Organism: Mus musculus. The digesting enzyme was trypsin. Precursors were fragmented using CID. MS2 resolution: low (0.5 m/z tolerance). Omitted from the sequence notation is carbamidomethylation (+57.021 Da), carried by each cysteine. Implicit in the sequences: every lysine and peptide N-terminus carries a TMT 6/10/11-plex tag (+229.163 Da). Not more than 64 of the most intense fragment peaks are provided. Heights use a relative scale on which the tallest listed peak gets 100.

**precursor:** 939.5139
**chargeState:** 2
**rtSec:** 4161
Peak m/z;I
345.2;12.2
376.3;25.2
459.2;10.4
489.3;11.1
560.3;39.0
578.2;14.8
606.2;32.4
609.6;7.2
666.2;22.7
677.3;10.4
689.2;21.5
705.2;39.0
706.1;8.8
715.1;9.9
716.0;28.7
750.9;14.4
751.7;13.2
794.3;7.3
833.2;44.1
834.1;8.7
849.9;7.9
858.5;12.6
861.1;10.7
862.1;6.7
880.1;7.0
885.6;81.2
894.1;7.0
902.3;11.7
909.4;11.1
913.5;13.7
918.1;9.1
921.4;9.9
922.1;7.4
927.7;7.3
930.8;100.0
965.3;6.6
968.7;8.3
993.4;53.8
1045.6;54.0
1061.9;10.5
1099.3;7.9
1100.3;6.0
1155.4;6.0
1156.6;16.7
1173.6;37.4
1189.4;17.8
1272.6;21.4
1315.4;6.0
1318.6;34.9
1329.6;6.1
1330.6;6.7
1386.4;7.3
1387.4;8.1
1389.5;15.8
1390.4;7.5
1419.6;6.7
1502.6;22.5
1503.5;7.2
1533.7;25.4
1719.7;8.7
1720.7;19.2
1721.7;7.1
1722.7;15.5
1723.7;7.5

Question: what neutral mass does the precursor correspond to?
Computed: 1877.013 Da. Method: (m/z − 1.00728) × 2.

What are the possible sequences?
DNFVQCPVEALK (prob. 99%)

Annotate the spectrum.
930.8  precursor-18^2
885.6  y6
1045.6  y7
993.4  b6
833.2  b5
560.3  y3
705.2  b4
1173.6  y8
1318.6  b9
606.2  b3
1533.7  y11
376.3  y1
1502.6  b11
689.2  y4
1272.6  y9
1189.4  b8
1156.6  y8-17
1389.5  b10
578.2  a3
345.2  b1
489.3  y2
459.2  b2
677.3  a4
706.1  b4 M+1
834.1  b5 M+1
1390.4  b10 M+1
1503.5  b11 M+1
1419.6  y10
965.3  a6
1155.4  y8-18

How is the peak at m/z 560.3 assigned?
At m/z 560.3: y3, corresponding to the last 3 residues (ALK), charge 1+.

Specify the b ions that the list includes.
b1, b2, b3, b4, b5, b6, b8, b9, b10 and b11.

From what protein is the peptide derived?
Nocturnin (Noct, O35710), residues 158 to 169.

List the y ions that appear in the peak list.
y1, y2, y3, y4, y6, y7, y8, y9, y10 and y11.